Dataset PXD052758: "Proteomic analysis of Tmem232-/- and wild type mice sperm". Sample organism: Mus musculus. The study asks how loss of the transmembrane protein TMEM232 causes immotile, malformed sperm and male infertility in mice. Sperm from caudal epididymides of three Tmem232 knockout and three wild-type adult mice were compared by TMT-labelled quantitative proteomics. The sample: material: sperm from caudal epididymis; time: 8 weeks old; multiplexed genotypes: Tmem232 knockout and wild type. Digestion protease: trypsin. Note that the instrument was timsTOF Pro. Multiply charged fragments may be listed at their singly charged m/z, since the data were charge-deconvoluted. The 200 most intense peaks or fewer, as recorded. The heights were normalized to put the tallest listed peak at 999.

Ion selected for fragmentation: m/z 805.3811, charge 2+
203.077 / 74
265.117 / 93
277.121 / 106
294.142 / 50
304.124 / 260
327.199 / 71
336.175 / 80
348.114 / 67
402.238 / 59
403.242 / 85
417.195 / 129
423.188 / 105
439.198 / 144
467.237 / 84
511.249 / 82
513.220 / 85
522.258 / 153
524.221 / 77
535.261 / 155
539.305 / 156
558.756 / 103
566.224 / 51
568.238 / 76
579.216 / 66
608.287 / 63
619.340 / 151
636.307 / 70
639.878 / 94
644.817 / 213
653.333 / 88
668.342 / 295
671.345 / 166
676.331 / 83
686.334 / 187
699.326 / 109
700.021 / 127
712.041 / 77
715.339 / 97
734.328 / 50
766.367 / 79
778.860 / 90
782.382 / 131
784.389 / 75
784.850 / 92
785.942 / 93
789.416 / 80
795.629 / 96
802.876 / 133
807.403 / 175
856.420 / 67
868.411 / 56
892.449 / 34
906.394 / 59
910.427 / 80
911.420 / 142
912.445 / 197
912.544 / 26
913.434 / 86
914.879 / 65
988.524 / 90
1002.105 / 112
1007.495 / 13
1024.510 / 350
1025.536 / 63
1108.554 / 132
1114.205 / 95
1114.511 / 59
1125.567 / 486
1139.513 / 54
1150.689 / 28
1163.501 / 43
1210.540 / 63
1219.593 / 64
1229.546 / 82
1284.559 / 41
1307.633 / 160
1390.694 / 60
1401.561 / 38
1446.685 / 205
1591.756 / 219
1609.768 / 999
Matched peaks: 203.077 b2-H2O, 294.142 a3, 304.124 b3-H2O, 402.238 y3, 539.305 y4, 568.238 b5-H2O, 636.307 y10-NH3^2+, 644.817 y10^2+, 668.342 y5, 686.334 y11-H2O^2+, 699.326 b6, 715.339 y12-NH3^2+, 782.382 y6, 911.420 y7, 1007.495 y8-NH3, 1024.510 y8, 1108.554 y9-NH3, 1125.567 y9, 1446.685 y12
Leading candidate: YGTYTLENEHLNR
Chance of being right: 99%
PTMs: none
Calculated mass: 1608.7532 Da
Mass error: -3.5 ppm
Explained intensity: 32%
Cleavages seen: 9 of 12
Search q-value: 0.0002
Protein's organism: Mus musculus